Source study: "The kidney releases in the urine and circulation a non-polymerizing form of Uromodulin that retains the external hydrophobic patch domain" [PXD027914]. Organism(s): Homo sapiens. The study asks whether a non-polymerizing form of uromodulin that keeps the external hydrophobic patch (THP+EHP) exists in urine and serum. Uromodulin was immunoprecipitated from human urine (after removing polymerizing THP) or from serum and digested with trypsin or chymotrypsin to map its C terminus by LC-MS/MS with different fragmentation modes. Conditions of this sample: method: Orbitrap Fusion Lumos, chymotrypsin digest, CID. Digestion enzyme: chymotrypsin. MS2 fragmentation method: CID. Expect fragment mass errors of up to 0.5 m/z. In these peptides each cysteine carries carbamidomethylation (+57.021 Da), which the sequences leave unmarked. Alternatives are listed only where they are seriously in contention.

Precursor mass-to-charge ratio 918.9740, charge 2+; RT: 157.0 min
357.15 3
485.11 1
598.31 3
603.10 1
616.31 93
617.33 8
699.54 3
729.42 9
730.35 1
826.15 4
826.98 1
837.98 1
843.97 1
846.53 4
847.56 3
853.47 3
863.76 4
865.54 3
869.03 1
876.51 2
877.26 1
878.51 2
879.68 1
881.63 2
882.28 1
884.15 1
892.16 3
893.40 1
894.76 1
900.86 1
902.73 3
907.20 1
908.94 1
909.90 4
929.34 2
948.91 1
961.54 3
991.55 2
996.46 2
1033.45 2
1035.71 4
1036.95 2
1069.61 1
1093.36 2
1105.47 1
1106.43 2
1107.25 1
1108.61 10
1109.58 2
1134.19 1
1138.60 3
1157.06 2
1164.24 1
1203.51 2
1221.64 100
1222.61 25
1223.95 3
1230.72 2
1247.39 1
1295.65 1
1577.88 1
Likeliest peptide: SVGIKDVFDFIPGSDQL
Confidence: confident
Error: +1.6 ppm; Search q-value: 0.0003; Protein: Collagen alpha-1(VI) chain (COL6A1, P12109); Location: 753-769; Protein's organism: Homo sapiens; Residues the ladder does not order: S1-V2, G3-V7, P12-Q16
Peak assignments: 598.31 y6-H2O, 616.31 y6, 617.33 y6 isotope, 699.54 b7, 729.42 y7, 730.35 y7 isotope, 826.15 y15++, 846.53 b8, 847.56 b8 isotope, 853.47 b16++, 876.51 y8, 961.54 b9, 991.55 y9, 1108.61 b10, 1109.58 b10 isotope, 1138.60 y10, 1221.64 b11, 1222.61 b11 isotope